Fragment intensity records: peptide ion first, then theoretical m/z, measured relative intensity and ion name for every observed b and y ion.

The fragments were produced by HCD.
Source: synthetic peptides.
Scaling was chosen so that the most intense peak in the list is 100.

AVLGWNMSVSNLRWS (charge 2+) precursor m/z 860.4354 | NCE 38
• 171.113 [42] "b2"
• 284.197 [6] "b3"
• 292.129 [5] "y2"
• 341.218 [11] "b4"
• 431.233 [100] "y7^2"
• 448.230 [11] "y3"
• 527.298 [4] "b5"
• 561.314 [11] "y4"
• 675.357 [7] "y5"
• 762.389 [35] "y6"
• 861.458 [23] "y7"
• 948.490 [49] "y8"
• 1079.530 [31] "y9"
• 1193.573 [43] "y10"
• 1379.652 [9] "y11"
• 1436.674 [23] "y12"
• 1549.758 [5] "y13"

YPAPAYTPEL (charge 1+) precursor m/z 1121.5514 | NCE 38
• 261.123 [41] "b2"
• 332.160 [100] "b3"
• 358.197 [41] "y3"
• 429.213 [12] "b4"
• 459.245 [10] "y4"
• 500.250 [19] "b5"
• 663.314 [3] "b6"

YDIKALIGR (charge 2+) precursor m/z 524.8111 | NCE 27
• 175.119 [2] "y1"
• 232.140 [7] "y2"
• 279.098 [24] "b2"
• 329.224 [17] "y6^2"
• 345.224 [8] "y3"
• 385.766 [100] "y7^2"
• 392.182 [7] "b3"
• 443.279 [20] "y8^2"
• 458.309 [18] "y4"
• 520.277 [2] "b4"
• 529.346 [58] "y5"
• 591.314 [5] "b5"
• 657.441 [24] "y6"
• 704.398 [2] "b6"
• 770.525 [7] "y7"
• 817.482 [1] "b7"
• 885.552 [2] "y8"

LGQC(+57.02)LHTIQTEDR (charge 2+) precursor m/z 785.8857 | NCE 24
• 175.119 [44] "y1"
• 290.146 [27] "y2"
• 299.171 [15] "b3"
• 459.202 [28] "b4"
• 520.236 [30] "y4"
• 572.286 [24] "b5"
• 636.804 [48] "y10^2"
• 648.295 [45] "y5"
• 700.833 [32] "y11^2"
• 709.345 [56] "b6"
• 729.344 [47] "y12^2"
• 761.379 [46] "y6"
• 810.393 [29] "b7"
• 862.427 [77] "y7"
• 923.477 [22] "b8"
• 999.485 [100] "y8"
• 1051.535 [19] "b9"
• 1112.569 [33] "y9"
• 1272.600 [21] "y10"
• 1281.626 [22] "b11"
• 1396.653 [25] "b12"

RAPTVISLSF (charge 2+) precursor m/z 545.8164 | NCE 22
• 166.086 [33] "y1"
• 253.118 [91] "y2"
• 319.703 [5] "b6^2"
• 363.219 [17] "b7^2"
• 366.202 [9] "y3"
• 419.761 [21] "b8^2"
• 426.246 [1] "b4"
• 453.234 [14] "y4"
• 463.277 [80] "b9^2"
• 525.314 [15] "b5"
• 566.318 [5] "y5"
• 638.398 [46] "b6"
• 725.430 [33] "b7"
• 838.515 [100] "b8"
• 925.547 [35] "b9"

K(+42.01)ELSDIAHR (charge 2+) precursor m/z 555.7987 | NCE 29
• 175.119 [13] "y1"
• 300.155 [54] "b2"
• 312.178 [11] "y2"
• 383.215 [18] "y3"
• 406.225 [4] "y7^2"
• 413.239 [18] "b3"
• 470.746 [2] "y8^2"
• 496.299 [24] "y4"
• 500.271 [2] "b4"
• 611.326 [19] "y5"
• 615.298 [6] "b5"
• 698.358 [55] "y6"
• 728.383 [1] "b6"
• 799.420 [2] "b7"
• 811.442 [100] "y7"
• 936.479 [4] "b8"
• 940.485 [27] "y8"

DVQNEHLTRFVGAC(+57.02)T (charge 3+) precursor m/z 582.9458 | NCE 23
• 120.066 [50] "y1"
• 215.103 [18] "b2"
• 280.096 [20] "y2"
• 343.161 [4] "b3"
• 408.155 [2] "y4"
• 547.273 [51] "b9^2"
• 586.247 [1] "b5"
• 620.807 [5] "b10^2"
• 645.817 [1] "y11^2"
• 670.341 [13] "b11^2"
• 698.852 [19] "b12^2"
• 702.838 [10] "y12^2"
• 734.371 [100] "b13^2"
• 766.867 [39] "y13^2"
• 814.386 [85] "b14^2"

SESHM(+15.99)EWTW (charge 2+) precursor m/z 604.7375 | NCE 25
• 205.097 [100] "y1"
• 217.082 [6] "b2"
• 221.090 [3] "b4^2"
• 306.145 [67] "y2"
• 441.173 [4] "b4"
• 452.169 [8] "b7^2"
• 492.224 [3] "y3"
• 502.693 [20] "b8^2"
• 588.208 [8] "b5"
• 717.251 [23] "b6"
• 903.330 [57] "b7"
• 992.393 [6] "y7"
• 1004.378 [72] "b8"